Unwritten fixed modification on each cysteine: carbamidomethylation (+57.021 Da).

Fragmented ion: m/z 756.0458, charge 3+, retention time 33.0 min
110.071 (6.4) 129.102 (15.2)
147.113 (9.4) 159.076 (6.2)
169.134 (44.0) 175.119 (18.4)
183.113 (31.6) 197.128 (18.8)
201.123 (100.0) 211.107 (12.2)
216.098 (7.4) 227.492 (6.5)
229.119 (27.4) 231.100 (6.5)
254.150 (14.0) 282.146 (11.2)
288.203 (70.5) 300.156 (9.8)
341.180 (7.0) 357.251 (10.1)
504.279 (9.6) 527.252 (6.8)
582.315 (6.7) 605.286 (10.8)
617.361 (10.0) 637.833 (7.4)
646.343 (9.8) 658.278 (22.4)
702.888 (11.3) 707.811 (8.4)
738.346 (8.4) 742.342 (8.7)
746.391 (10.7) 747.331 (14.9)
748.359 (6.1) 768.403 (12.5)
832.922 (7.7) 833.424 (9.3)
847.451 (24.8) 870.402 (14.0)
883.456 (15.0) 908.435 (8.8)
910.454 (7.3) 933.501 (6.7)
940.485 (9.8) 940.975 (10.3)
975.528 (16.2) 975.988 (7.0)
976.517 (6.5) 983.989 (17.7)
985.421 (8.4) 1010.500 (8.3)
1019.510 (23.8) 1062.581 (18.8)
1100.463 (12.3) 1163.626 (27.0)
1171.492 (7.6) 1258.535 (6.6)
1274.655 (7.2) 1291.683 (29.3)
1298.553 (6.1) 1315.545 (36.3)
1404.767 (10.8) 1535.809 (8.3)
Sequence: EVASNTEMIQTSKTEITDLR, near certain, 99%
Modified residues: none
Calculated monoisotopic mass: 2265.1158 Da
Mass error: -0.1 ppm
Bond coverage: 15 of 19
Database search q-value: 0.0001
From protein: KRT15 protein (KRT15, Q17QL7)
Residues: 305-324
Protein's organism: Bos taurus
Neutral mass: 2265.116 Da
Peak assignments:
175.119	y(1)
288.203	y(2)
504.279	y(4)
617.361	y(5)
847.451	y(7)
1062.581	y(9)
1163.626	y(10)
582.315	y(10)++
1291.683	y(11)
646.343	y(11)++
1404.767	y(12)
702.888	y(12)++
1535.809	y(13)
768.403	y(13)++
832.922	y(14)++
883.456	y(15)++
940.485	y(16)++
983.989	y(17)++
1019.510	y(18)++
229.119	b(2)
300.156	b(3)
1274.655	y(11)-NH3
637.833	y(11)-NH3++
1010.500	y(18)-H2O++
211.107	b(2)-H2O
282.146	b(3)-H2O
201.123	a(2)
159.076	internal AS
216.098	internal NT
833.424	y(14)++ isotope

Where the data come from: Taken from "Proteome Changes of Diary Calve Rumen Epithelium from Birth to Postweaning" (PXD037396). The sample is from Bos taurus. Sample conditions: strain: Holstein; material: rumen epithelium. Protease: trypsin. Spectra were acquired by HCD fragmentation; the instrument was Q Exactive HF.